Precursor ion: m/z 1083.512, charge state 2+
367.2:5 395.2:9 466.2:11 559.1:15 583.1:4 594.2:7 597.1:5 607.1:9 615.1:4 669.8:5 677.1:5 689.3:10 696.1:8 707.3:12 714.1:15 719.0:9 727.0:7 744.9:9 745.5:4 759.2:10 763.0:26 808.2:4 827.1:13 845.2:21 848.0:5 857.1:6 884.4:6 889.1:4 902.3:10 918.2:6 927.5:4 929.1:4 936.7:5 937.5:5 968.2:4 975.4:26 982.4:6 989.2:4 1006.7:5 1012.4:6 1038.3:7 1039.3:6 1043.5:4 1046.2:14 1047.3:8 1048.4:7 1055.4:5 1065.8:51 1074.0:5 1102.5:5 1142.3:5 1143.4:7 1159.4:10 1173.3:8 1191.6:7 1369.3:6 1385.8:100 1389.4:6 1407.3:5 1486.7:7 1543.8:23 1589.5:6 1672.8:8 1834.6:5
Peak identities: 466.2 is a(5)+ | 559.1 is y(5)+ | 759.2 is y(7)+ | 763.0 is b(8)-H2O+ | 975.4 is y(9)+ | 989.2 is b(10)-H2O+ | 1046.2 is y(10)+ | 1047.3 is y(10)+ M+1 | 1159.4 is y(11)+ | 1173.3 is b(12)-H2O+ | 1385.8 is y(13)+ | 1389.4 is b(14)-H2O+ | 1407.3 is b(14)+ | 1486.7 is y(14)+ | 1543.8 is y(15)+ | 1589.5 is b(16)-H2O+ | 1672.8 is y(16)+ | 1834.6 is b(18)+
Candidates, best first:
#1 GN[Deamidated]GTYEGTPELASESININAK (very likely)
Modified residues: deamidation on N2
Matched intensity: 45%
Neutral mass: 2165.009 Da
Residues whose order the peaks leave open: G1-Y5, P9-E10, S13-E14, S15-I16, N17-I18, N19-K21

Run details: Proteins were proteolysed with trypsin. Instrument and fragmentation method: Orbitrap Fusion Lumos, CID. The fragment scans are low resolution (about ±0.5 m/z).